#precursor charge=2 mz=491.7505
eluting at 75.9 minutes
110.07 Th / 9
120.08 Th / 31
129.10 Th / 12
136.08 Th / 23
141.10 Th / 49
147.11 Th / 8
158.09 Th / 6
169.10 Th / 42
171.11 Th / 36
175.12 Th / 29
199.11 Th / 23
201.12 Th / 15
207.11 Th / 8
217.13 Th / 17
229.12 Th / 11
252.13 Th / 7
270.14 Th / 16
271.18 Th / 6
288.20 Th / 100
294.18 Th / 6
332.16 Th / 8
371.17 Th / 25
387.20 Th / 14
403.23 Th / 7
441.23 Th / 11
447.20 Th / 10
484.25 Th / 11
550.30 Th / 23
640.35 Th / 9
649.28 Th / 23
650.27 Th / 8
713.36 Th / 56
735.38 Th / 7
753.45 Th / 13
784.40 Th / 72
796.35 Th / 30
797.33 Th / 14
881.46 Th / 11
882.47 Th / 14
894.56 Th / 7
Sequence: TPAYFDLR (fairly confident)
Modified residues: none | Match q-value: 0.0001 | Measured neutral mass: 981.486 Da
Labelled peaks: 120.08 imm F; 136.08 imm Y; 141.10 internal PA-CO; 158.09 y1-NH3; 169.10 internal PA; 171.11 a2; 175.12 y1; 199.11 b2; 201.12 internal DL-CO; 229.12 internal DL; 252.13 b3-H2O; 270.14 b3; 271.18 y2-NH3; 288.20 y2; 332.16 internal PAY; 403.23 y3; 441.23 y7++; 550.30 y4; 713.36 y5; 784.40 y6; 881.46 y7

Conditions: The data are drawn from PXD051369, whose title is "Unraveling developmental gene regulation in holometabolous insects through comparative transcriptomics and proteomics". In terms of species, the sample is from Bombyx mori. The sample: material: whole animal; time: egg, freshly laid (white); stage: egg. Digestion protease: trypsin. Mass spectrometer Orbitrap Exploris 480, fragmentation HCD.